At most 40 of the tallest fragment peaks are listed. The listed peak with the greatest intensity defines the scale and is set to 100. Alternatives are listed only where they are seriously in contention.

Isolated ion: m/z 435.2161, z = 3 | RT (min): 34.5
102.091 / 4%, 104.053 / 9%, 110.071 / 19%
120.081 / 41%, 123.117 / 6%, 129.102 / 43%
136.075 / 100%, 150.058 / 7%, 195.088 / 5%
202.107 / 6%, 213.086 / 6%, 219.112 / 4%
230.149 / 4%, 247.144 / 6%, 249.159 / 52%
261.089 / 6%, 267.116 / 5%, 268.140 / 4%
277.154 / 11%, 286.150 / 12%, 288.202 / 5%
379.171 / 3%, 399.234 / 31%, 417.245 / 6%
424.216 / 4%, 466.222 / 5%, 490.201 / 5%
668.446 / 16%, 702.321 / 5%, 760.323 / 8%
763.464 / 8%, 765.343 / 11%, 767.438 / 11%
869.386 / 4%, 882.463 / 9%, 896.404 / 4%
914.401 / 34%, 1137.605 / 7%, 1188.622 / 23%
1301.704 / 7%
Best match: IYIPDGHTKEM
Confidence: probable
Modifications: none | Chemical formula: C58H90N14O18S | Calculated monoisotopic mass: 1302.6278 Da | Error: -1.0 ppm | Backbone bonds with an ion: 4 of 10 | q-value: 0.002 | Source protein: Bifunctional glutamate/proline--tRNA ligase (EPRS1, P07814) | Measured neutral mass: 1302.626 Da | Residues the ladder does not order: I1-Y2, P4-D5, G6-E10
Marked peaks: immonium Y = 136.08, a2 = 249.16, y8 = 914.40, immonium H = 110.07, b2 = 277.15, immonium M = 104.05, y1 = 150.06, y2-H2O = 261.09, internal PD = 213.09, y6 = 702.32, internal GH = 195.09, y8-H2O = 896.40, internal TK = 230.15

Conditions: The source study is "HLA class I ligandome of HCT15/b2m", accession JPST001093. organism=Homo sapiens. Take into account that no protease digestion was applied to these peptides. Acquisition instrument: Q Exactive.